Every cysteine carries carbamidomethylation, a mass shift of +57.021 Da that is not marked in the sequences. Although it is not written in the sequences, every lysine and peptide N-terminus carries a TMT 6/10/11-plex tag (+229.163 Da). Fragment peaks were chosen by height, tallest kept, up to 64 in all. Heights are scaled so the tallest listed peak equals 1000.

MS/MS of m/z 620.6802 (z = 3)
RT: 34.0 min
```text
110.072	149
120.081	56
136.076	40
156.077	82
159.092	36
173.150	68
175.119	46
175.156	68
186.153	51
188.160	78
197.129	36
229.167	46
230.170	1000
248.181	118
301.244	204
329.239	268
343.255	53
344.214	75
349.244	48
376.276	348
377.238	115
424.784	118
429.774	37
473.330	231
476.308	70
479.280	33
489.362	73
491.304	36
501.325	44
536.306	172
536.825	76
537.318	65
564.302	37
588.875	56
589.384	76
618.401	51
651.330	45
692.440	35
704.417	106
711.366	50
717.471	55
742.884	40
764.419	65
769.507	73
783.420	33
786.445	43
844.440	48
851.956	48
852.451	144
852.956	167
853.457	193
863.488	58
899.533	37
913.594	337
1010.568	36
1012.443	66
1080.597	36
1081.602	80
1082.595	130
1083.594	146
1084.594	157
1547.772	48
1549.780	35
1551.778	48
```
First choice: NYGFWDKDK
P(correct): 0.99
Elemental formula: C79[13C]12H133N16[15N]3O22
Theoretical neutral mass: 1859.0186 Da
Mass error: +0.1 ppm
Matched intensity: 31%
Backbone bonds with an ion: 6 of 8
Organism: Homo sapiens
Ion assignments:
376.28 → y1
491.30 → y2
424.78 → y3++
344.21 → b1
564.30 → b3
711.37 → b4
742.88 → b8++
479.28 → a2
536.31 → a3
120.08 → immonium F
136.08 → immonium Y
159.09 → immonium W
230.17 → cleaved tag

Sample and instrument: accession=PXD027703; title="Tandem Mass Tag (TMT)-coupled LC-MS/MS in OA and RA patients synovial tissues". Species of origin: Homo sapiens. Conditions of this sample: run type: fraction series; material: synovial tissue; mixed groups: rheumatoid arthritis pools and osteoarthritis pools; extract: high pH reversed-phase peptide fraction. Digestion was done with trypsin. Fragmentation by HCD; spectra measured on Q Exactive.